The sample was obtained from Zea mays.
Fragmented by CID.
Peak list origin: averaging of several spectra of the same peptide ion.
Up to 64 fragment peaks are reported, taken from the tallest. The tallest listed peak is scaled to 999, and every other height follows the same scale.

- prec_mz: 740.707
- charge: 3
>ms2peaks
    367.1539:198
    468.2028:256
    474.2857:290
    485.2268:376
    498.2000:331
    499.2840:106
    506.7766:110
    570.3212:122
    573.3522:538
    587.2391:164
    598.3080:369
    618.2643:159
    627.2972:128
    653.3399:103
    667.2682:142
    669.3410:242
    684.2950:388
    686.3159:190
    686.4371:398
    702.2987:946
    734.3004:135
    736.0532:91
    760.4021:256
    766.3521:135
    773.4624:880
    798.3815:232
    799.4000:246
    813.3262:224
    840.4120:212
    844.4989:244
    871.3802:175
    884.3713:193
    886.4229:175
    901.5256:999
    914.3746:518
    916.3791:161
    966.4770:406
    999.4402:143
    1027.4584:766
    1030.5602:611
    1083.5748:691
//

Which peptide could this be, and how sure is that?
GFGPDEVPDLYEGASLVEVVK - 99%

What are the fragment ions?
474.2857	y(4)
506.7766	y(10)-H2O^2
573.3522	y(5)
618.2643	internal PDLYE
684.2950	b(7)-H2O
686.4371	y(6)
702.2987	b(7)
773.4624	y(7)
844.4989	y(8)
901.5256	y(9)
914.3746	b(9)
1027.4584	b(10)
1030.5602	y(10)

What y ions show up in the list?
y4, y5, y6, y7, y8, y9 and y10.